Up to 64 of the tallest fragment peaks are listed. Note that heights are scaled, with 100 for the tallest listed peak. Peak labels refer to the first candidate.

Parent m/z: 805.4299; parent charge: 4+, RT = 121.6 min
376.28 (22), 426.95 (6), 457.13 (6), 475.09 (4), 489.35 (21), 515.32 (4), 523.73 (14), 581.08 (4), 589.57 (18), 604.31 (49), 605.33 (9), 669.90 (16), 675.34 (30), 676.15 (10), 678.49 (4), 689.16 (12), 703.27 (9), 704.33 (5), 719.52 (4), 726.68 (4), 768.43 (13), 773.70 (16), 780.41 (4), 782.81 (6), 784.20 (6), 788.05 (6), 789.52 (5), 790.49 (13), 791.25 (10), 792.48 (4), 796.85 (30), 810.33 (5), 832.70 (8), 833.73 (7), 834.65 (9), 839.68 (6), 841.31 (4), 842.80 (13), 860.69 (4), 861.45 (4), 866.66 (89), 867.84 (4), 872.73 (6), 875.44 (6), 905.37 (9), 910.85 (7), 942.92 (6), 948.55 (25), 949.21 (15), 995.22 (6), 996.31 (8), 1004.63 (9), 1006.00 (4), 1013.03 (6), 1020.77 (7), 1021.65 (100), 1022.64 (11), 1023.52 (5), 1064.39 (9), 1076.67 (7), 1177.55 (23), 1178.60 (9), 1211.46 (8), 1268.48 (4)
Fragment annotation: 376.28 is y1 +K[+229.1629], 489.35 is y2 +L, 604.31 is y3 +D, 703.27 is y4 +V, 1177.55 is y8, 589.57 is y8++, 875.44 is y11++ +QSK[+229.1629], 1004.63 is y14++ +GSN, 1064.39 is b8, 1211.46 is b9 +F, 1268.48 is b10 +G, 678.49 is b11++ +S, 842.80 is b14++ +NQS, 1021.65 is b15++ +K[+229.1629], 790.49 is b13-H2O++, 866.66 is y11-H2O++ or y19-H2O+++, 605.33 is y3 isotope, 704.33 is y4 isotope, 1178.60 is y8 isotope
Candidate: [+229.1629]-TQGSSTSWFGSNQSK[+229.1629]PEFTVDLK[+229.1629], probability 99%
Elemental formula: C135[13C]12H227N32[15N]3O45 | Monoisotopic mass: 3217.6864 Da | Precursor mass error: +1.3 ppm | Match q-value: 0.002 | Neutral mass: 3217.690 Da | Order taken from the database: T1-W8, Q13-S14, P16-T19

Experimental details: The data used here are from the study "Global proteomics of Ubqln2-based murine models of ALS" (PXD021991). Species listed for the study: Homo sapiens and Mus musculus. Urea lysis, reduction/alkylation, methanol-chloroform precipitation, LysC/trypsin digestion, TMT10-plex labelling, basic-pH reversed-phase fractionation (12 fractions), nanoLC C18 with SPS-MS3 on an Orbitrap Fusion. Recorded for this sample: material: hippocampus; tmt channels: Ubqln2 knockout and wild type littermates mixed; method: TMT10-plex SPS-MS3, Orbitrap Fusion; fraction: 2. The peptides result from digestion with trypsin. Fragmentation: CID. Fragment tolerance: 0.5 m/z.